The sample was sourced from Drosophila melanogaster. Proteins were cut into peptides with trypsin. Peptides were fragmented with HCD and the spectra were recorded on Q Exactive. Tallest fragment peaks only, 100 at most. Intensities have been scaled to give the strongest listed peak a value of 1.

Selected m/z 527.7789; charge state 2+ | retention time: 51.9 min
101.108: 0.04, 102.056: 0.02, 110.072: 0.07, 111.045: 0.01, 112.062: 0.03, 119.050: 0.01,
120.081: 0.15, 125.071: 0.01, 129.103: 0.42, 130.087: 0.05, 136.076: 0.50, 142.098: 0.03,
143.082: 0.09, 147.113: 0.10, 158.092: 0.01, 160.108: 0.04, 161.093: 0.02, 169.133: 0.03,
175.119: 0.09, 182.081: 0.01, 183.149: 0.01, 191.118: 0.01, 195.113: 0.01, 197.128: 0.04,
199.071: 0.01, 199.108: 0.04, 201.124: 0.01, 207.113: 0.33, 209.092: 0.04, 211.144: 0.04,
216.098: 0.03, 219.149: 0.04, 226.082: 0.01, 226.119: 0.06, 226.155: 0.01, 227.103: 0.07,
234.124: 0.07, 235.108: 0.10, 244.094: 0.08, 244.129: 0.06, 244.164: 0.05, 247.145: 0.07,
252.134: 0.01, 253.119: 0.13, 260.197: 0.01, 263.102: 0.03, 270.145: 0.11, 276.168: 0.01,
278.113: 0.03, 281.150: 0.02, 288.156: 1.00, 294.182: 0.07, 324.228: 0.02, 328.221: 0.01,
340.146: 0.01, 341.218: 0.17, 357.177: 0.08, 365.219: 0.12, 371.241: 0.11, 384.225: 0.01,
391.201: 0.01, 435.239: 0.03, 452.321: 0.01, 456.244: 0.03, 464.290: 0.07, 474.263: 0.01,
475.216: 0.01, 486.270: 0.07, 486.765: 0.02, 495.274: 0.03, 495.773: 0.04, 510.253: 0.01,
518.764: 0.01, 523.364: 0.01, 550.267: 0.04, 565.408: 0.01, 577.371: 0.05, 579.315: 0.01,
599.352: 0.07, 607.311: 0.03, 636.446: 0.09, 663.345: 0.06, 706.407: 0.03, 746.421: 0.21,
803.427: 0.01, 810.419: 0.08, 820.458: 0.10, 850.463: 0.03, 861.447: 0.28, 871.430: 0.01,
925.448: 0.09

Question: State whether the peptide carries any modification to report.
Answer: Modifications to report: none.

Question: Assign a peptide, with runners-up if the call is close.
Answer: AYNELVAFK
Confidence: fairly confident

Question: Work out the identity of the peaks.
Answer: 147.113 (y1) | 294.182 (y2) | 365.219 (y3) | 464.290 (y4) | 577.371 (y5) | 706.407 (y6) | 820.458 (y7) | 235.108 (b2) | 129.103 (y1-18) | 130.087 (y1-17) | 803.427 (y7-17) | 207.113 (a2) | 357.177 (int(NEL)) | 456.244 (int(NELV)) | 101.108 (immonium K) | 102.056 (immonium E) | 120.081 (immonium F) | 136.076 (immonium Y)

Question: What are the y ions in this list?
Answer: y1, y2, y3, y4, y5, y6 and y7.